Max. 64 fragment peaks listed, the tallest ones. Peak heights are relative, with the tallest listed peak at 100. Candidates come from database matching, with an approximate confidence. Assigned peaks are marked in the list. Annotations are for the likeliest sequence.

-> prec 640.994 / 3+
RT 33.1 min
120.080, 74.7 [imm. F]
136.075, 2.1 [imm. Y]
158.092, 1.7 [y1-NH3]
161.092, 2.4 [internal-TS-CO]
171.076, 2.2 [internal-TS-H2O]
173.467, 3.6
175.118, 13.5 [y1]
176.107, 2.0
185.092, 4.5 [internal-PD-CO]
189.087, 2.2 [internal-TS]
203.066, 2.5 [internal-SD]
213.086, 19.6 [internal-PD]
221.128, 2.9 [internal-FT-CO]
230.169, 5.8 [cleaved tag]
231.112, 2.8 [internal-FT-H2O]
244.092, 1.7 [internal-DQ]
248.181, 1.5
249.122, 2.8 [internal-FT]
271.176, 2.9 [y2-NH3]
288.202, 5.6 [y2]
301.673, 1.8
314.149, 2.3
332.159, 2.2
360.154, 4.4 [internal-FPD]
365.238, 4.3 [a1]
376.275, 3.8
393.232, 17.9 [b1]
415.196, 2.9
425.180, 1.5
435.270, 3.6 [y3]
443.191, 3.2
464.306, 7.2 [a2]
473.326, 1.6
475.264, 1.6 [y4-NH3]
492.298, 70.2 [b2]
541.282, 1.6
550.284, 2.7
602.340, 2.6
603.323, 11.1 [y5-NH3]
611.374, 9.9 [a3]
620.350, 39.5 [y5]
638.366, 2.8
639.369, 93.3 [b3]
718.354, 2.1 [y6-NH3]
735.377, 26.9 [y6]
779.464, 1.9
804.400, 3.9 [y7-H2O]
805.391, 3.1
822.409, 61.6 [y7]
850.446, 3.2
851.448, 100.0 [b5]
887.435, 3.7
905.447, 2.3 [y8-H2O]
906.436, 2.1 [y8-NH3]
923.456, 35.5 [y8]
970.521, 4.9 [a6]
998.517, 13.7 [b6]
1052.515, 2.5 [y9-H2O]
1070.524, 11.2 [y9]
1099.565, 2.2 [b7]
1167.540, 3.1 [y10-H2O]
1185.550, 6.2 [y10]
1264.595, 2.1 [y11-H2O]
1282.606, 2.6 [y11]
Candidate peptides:
* (tmt)-YVFPDFTSDQGFLR [firm, 99%]
PTMs: a TMT 6/10/11-plex tag on the N-terminus | Monoisotopic mass: 1919.9621 Da | Intensity explained: 94% | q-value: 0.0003 | Protein match: Importin N-terminal domain-containing protein (CTHT_0011710, G0S0Y8) | Location: 471-484 | Order taken from the database: Q10-G11

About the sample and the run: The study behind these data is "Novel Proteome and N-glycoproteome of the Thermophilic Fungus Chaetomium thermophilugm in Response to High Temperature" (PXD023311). The sample comes from Thermochaetoides thermophila. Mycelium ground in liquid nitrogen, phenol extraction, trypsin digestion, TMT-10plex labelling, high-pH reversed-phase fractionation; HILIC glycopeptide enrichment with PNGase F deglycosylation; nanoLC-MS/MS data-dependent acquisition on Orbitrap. Experimental condition: strain: CGMCC 3.17990; material: mycelium; medium: CCM medium; time: 3 days growth; temperature: 30, 50 and 55 °C mixed in one TMT set; fraction: 13. Protein digestion was performed with trypsin. Note that the data were acquired on Q Exactive Plus with HCD fragmentation.